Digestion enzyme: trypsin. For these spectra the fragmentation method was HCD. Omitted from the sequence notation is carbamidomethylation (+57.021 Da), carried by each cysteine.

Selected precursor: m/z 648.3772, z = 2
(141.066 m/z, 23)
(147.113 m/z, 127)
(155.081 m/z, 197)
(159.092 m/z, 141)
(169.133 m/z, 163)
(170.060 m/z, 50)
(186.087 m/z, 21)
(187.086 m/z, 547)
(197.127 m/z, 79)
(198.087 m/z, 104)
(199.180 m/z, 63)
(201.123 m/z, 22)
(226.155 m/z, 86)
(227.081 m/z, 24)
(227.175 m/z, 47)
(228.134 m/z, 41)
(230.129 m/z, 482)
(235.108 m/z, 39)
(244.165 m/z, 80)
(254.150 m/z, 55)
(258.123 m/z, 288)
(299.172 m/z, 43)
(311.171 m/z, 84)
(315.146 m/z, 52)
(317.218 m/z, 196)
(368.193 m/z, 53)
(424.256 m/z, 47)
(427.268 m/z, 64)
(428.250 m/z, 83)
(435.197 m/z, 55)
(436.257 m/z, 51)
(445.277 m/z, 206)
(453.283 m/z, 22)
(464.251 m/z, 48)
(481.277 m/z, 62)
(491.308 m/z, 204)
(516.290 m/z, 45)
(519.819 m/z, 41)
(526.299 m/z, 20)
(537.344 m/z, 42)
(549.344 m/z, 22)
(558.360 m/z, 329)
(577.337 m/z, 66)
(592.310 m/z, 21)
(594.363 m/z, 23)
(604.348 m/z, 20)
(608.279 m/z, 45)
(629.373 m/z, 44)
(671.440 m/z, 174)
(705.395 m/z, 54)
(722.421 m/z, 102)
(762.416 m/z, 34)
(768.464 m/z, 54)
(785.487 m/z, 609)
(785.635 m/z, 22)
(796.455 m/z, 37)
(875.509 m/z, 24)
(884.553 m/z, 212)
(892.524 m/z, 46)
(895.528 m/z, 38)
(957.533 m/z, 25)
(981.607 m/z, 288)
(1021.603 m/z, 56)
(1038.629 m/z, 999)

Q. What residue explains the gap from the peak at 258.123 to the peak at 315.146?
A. The gap equals 57.023 and corresponds to glycine (G), which has a residue mass of 57.021.

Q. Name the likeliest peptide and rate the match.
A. AWGPVNLLQGLK (very strong, 99%)

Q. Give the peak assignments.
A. y1 (147.11); int. GP (155.08); immonium W (159.09); int. PV-CO (169.13); int. QG (186.09); int. PV (197.13); int. LL-CO (199.18); int. LL (227.18); int. NL (228.13); a2 (230.13); int. GPV (254.15); b2 (258.12); int. LQG (299.17); int. PVN (311.17); b3 (315.15); y3 (317.22); int. GPVN (368.19); int. PVNL (424.26); y4-H2O (427.27); y4-NH3 (428.25); y4 (445.28); y9++ (491.31); y10++ (519.82); y5 (558.36); y11-NH3++ (604.35); b6-NH3 (608.28); y6 (671.44); y7-NH3 (768.46); y7 (785.49); y8 (884.55); y9 (981.61); y10-NH3 (1021.60); y10 (1038.63)

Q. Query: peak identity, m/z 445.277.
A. The ion y4 accounts for m/z 445.277: the last 4 residues (QGLK), charge 1+.